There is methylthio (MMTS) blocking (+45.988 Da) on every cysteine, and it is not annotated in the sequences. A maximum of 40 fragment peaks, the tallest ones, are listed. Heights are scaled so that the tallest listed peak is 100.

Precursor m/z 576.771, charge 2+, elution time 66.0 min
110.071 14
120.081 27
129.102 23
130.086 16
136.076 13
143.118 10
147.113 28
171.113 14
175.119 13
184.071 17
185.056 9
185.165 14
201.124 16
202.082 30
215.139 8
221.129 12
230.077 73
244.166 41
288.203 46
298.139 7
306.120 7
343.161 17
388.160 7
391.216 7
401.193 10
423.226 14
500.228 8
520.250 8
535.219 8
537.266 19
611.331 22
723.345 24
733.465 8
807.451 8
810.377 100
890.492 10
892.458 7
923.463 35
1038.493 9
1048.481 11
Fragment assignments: 147.113 = y(1) +K, 423.226 = y(3) +FE, 537.266 = y(4) +N, 723.345 = y(5) +W, 810.377 = y(6) +S, 923.463 = y(7) +I, 1038.493 = y(8) +D, 230.077 = b(2) +ND, 343.161 = b(3) +I, 129.102 = y(1)-18, 130.086 = y(1)-17, 202.082 = a(2), 201.124 = int. IS, 388.160 = int. SWN, 120.081 = immonium F
Suggested sequence: NDISWNFEK
ID confidence: confident
Molecular formula: C52H73N13O17; Intensity explained: 57%; Protein: Glutathione peroxidase 1 (Gpx1, P04041); Organism: Rattus norvegicus

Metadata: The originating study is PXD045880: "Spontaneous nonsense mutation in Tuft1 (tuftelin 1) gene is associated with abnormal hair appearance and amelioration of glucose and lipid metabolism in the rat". The sample was prepared from Rattus norvegicus. Digestion protease: trypsin. Mass spectrometer: Orbitrap Exploris 480. Fragmentation method: HCD.